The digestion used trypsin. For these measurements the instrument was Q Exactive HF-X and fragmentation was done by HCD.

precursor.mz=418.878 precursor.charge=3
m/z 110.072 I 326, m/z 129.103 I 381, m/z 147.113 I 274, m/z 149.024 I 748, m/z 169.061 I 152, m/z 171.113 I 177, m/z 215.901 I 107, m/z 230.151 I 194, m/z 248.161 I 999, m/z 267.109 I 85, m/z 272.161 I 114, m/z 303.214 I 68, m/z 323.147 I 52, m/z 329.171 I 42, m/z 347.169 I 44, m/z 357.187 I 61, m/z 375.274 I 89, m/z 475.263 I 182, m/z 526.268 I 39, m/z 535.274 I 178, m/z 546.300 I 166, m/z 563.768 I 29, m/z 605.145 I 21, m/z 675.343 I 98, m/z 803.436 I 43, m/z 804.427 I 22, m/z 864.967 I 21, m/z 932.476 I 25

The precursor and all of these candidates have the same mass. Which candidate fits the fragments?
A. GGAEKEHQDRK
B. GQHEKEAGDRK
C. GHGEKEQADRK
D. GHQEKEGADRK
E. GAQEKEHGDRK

Candidate B: GQHEKEAGDRK.

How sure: high, 99%
Peak labels:
147.113: y1
303.214: y2
475.263: y4
546.300: y5
675.343: y6
803.436: y7
932.476: y8
535.274: y9^2
357.187: y9^3
323.147: b3
129.103: y1-H2O
329.171: y6-H2O^2
526.268: y9-H2O^2
169.061: b2-NH3
110.072: Imm-H